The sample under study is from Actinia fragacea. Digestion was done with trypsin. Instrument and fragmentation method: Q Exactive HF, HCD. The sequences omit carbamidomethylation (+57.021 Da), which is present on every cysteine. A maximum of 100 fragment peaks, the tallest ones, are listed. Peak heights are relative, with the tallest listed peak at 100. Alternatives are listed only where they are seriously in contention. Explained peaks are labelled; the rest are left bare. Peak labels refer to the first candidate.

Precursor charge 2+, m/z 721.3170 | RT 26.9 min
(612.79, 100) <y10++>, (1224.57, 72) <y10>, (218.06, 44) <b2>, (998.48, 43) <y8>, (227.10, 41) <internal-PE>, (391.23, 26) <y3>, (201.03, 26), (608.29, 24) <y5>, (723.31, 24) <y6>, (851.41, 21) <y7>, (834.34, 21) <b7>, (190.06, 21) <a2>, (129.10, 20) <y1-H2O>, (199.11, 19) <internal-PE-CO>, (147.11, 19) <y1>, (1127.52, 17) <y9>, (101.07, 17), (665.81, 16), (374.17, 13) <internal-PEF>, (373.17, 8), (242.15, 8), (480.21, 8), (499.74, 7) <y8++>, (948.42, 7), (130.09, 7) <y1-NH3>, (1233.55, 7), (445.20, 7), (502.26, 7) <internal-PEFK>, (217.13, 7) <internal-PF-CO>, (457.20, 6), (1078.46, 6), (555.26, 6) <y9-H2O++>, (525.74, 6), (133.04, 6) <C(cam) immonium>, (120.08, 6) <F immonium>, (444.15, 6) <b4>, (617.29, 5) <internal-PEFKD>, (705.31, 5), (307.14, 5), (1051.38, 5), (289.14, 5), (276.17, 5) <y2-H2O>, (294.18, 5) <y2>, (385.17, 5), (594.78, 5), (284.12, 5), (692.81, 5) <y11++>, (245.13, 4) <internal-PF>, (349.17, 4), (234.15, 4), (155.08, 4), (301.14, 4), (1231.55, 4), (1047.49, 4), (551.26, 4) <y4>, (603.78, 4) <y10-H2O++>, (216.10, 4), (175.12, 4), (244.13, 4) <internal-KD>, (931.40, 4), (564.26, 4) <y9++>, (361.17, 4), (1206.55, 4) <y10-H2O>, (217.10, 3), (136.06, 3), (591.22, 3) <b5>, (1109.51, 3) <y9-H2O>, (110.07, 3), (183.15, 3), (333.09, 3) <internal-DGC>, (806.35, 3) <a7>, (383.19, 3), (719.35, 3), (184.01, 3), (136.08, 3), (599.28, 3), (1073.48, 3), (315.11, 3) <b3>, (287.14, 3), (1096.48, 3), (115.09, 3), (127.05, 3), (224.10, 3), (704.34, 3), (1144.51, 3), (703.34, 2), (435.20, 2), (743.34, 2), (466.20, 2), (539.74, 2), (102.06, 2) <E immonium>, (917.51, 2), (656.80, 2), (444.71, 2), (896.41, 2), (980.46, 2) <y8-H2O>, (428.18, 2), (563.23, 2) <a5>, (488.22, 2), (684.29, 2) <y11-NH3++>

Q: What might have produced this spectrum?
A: GCPEFKDGCPFK (99%)